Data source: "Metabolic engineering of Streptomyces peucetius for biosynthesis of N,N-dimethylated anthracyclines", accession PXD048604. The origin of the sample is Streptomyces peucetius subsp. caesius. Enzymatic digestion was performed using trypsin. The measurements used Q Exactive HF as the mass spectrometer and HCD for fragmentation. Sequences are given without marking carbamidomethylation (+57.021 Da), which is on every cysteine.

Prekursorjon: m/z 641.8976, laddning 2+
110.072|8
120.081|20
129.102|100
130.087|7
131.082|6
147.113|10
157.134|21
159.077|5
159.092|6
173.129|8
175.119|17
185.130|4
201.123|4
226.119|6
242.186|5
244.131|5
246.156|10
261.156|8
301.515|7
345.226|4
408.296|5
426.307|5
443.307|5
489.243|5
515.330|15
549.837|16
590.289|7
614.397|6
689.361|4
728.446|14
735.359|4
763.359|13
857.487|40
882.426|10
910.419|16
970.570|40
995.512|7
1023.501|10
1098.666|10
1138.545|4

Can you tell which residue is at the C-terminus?
Residue: arginine (R).

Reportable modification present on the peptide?
Modifications to report: none.

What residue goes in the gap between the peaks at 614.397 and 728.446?
The gap amounts to 114.049; the matching residue is asparagine (N) at residue mass 114.043.

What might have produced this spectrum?
AIKLENVGIAVR
Match probability: 99%

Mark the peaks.
  157.13 a2
  175.12 y1
  185.13 b2
  345.23 y3
  408.30 b4-H2O
  426.31 b4
  515.33 y5
  549.84 y10²⁺
  614.40 y6
  728.45 y7
  857.49 y8
  970.57 y9
  1098.67 y10